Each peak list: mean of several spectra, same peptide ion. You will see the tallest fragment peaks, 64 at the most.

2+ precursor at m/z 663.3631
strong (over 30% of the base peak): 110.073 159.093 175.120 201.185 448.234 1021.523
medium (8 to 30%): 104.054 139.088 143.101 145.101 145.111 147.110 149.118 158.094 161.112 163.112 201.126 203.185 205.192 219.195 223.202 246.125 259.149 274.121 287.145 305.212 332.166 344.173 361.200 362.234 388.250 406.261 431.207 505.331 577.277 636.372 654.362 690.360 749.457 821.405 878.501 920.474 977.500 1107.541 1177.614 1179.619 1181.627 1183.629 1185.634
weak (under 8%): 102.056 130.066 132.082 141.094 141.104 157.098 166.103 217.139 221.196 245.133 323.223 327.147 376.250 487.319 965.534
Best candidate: (+304.21)-TVMLESWR
Posterior probability: 99%
Chemical formula: C52[13C]7H96N15[15N]O16S
Monoisotopic mass: 1324.7116 Da
Intensity explained: 42%
Backbone bonds with an ion: 7 of 7
Stretches of unproven order: none
Assignments:
m/z 102.056: Imm-E
m/z 104.054: Imm-M
m/z 158.094: y1-NH3
m/z 159.093: Imm-W
m/z 175.120: y1
m/z 305.212: whole tag
m/z 344.173: y2-NH3
m/z 361.200: y2
m/z 406.261: b1
m/z 431.207: y3-NH3
m/z 448.234: y3
m/z 487.319: b2-H2O
m/z 505.331: b2
m/z 577.277: y4
m/z 636.372: b3
m/z 654.362: precursor-H2O^2+
m/z 690.360: y5
m/z 749.457: b4
m/z 821.405: y6
m/z 878.501: b5
m/z 920.474: y7
m/z 965.534: b6

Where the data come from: Sampled organism(s): Escherichia coli. Which fragmentation method? HCD.